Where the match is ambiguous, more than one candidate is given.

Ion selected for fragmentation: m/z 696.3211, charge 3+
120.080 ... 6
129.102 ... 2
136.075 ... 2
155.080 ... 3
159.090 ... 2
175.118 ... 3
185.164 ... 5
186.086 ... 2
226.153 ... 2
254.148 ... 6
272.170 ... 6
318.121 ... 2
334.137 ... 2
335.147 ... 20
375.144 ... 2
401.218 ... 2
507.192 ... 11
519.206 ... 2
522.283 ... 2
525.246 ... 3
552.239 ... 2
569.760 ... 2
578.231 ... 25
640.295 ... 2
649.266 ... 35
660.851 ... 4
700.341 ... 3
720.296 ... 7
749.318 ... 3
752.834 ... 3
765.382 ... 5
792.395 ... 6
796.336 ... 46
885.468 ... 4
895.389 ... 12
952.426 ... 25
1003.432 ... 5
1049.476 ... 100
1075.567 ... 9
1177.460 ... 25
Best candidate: ANFGEFATTVPGVFAAGDC(+57.02)R
Match probability: 0.90
Alternatives: none in contention
Calculated mass: 2085.9578 Da; Error: -7.8 ppm; Bonds covered: 9 of 19; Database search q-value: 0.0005; Observed mass: 2085.941 Da
Ions assigned: 120.080 = imm F | 155.080 = internal PG | 175.118 = y1 | 186.086 = b2 | 254.148 = internal VPG | 318.121 = y2-NH3 | 334.137 = internal FGE | 335.147 = y2 | 401.218 = internal PGVF | 507.192 = y4 | 525.246 = y10^2+ | 578.231 = y5 | 649.266 = y6 | 720.296 = b7-NH3 | 796.336 = y7 | 952.426 = y9 | 1049.476 = y10

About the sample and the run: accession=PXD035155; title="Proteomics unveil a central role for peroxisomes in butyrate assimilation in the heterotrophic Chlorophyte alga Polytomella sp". The sample was obtained from Polytomella sp. SAG 198.80. Experimental condition: strain: SAG 198.80; material: cells; medium: HAP medium with acetate (1 gC/L); time: exponential growth phase. The digestion used trypsin. Note that the instrument was Q Exactive HF.